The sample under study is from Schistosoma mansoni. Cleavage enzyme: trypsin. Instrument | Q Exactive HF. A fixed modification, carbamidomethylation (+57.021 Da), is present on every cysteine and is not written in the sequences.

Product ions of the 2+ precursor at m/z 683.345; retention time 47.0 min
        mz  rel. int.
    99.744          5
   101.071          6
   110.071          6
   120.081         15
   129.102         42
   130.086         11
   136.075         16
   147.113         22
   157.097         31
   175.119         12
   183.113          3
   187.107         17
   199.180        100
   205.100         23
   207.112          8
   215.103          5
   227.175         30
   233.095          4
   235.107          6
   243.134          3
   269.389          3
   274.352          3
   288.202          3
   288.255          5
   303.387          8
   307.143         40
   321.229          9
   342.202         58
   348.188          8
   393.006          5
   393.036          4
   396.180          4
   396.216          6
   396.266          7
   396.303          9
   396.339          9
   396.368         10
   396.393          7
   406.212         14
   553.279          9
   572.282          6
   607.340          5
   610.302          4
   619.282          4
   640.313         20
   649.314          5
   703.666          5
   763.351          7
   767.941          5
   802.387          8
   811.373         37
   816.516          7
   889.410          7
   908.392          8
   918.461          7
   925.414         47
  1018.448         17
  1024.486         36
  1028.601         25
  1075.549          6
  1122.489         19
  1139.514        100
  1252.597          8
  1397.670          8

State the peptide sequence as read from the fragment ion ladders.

With m/z 683.345 and charge 2+, the precursor has a neutral mass of 1364.675 Da.

Starting from water plus a proton (19.018), the y series reads from the C-terminus:
y1 147.113: +128.095 = K
y2 307.143: +160.030 = C(+57.02)
y3 406.212: +99.069 = V
y4 553.279: +147.067 = F
y5 640.313: +87.034 = S
y7 811.373: +171.060 = a gap, perhaps G + N
y8 925.414: +114.041 = N
y9 1024.486: +99.072 = V
y10 1139.514: +115.028 = D
y11 1252.597: +113.083 = L/I
Step from the last y ion to MH+: 113.09 = L/I

b series, read from the N-terminus, starting from a proton (1.007):
b2 227.175: +226.168 = a gap consistent with L/I + L/I
b3 342.202: +115.027 = D

From these steps alone: LLDVN{171.060}SFVCK. Read L as L or I.

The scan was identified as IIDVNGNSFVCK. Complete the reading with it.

171.060: GN, 171.064 by calculation
The whole peptide comes to 1364.676 Da, against 1364.675 measured.

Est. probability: 0.99
What each peak is: F immonium = 120.081, y1-18 = 129.102, y1-17 = 130.086, y1 = 147.113, int. DV-28 = 187.107, a2 = 199.180, int. SF-28 = 207.112, int. DV = 215.103, b2 = 227.175, int. SF = 235.107, y2 = 307.143, b3 = 342.202, y3 = 406.212, y4 = 553.279, y5 = 640.313, y7 = 811.373, y8-17 = 908.392, y8 = 925.414, y9 = 1024.486, y10-17 = 1122.489, y10 = 1139.514, y11 = 1252.597